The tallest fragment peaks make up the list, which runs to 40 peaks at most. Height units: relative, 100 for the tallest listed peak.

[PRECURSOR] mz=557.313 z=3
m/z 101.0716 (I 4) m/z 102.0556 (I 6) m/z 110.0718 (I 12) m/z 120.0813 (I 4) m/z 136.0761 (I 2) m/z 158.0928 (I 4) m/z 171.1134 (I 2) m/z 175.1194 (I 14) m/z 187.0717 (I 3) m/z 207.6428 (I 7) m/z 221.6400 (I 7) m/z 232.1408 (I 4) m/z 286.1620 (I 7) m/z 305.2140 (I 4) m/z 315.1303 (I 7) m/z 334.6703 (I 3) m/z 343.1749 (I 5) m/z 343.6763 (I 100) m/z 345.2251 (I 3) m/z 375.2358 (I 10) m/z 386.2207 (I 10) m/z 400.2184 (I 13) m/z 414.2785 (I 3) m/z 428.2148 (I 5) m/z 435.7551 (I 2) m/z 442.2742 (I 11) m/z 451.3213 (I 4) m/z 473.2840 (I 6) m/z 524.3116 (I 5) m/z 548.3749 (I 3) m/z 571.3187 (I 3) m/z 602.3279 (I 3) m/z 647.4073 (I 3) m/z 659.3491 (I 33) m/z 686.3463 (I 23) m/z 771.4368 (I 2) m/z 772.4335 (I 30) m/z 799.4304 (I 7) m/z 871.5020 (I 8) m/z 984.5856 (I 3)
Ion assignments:
y_1+ +R 175.1194
y_2+ +G 232.1408
y_3+ +I 345.2251
y_4+ +Q 473.2840
y_5+ +E 602.3279
y_6+ +G 659.3491
y_7+ +L 772.4335
y_8+ +V 871.5020
y_9+ +L 984.5856
b_1+ +[+304.2071]-H 442.2742
b_1++ 221.6400
b_2+ +E 571.3187
b_2++ 286.1620
b_3+ +D 686.3463
b_3++ 343.6763
b_4+ +L 799.4304
b_4++ 400.2184
y_1-NH3+ 158.0928
b_3-H2O++ 334.6703
a_1+ 414.2785
a_4+ 771.4368
int LG 171.1134
int GE 187.0717
int GEQ 315.1303
int LGEQ 428.2148
immonium Q 101.0716
immonium E 102.0556
immonium H 110.0718
cleaved tag 305.2140
Sequences that fit: {"[+304.2071]-HEDLVLGEQIGR": "99%"}
Calculated mass: 1668.9120 Da
Matched intensity: 86%
Cleavages seen: 11 of 11
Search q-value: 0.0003
From protein: Tyrosine-protein kinase Fes/Fps (Fes, P16879)
Protein positions: 558-569
Species: Mus musculus
Measured neutral mass: 1668.917 Da
Order not shown by the fragments: none

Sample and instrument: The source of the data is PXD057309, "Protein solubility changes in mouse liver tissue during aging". In terms of species, the sample is from Mus musculus. Conditions of this sample: run type: fraction series; material: liver; fraction: 22. The digestion used trypsin. Note that the data were acquired on Orbitrap Exploris 480 with HCD fragmentation.